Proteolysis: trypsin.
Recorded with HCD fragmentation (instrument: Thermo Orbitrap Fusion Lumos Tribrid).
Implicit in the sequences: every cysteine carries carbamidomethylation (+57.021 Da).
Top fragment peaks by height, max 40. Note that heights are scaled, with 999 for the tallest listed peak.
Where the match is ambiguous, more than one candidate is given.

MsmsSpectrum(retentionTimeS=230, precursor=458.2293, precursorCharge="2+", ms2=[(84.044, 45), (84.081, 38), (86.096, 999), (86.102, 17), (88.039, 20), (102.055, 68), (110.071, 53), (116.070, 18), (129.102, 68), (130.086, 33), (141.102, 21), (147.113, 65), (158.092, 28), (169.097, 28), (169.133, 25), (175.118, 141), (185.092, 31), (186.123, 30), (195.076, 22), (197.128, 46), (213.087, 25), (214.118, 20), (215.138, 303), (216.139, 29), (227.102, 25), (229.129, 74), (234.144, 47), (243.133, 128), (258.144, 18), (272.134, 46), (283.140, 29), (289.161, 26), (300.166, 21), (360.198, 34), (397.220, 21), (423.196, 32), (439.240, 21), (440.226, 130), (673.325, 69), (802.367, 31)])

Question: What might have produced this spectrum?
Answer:
1. IETDPANR	0.99

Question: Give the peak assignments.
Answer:
- imm(E-H2O), 84.044
- imm(L/I), 86.096
- imm(D), 88.039
- imm(E), 102.055
- int. PA-CO, 141.102
- y1-NH3, 158.092
- int. PA, 169.097
- y1, 175.118
- int. DP-CO, 185.092
- int. DP, 213.087
- a2, 215.138
- a2+i, 216.139
- y4^2, 229.129
- b2, 243.133
- y2-NH3, 272.134
- int. PAN, 283.140
- y2, 289.161
- y3, 360.198
- y4-H2O, 439.240
- y4-NH3, 440.226
- y6, 673.325
- y7, 802.367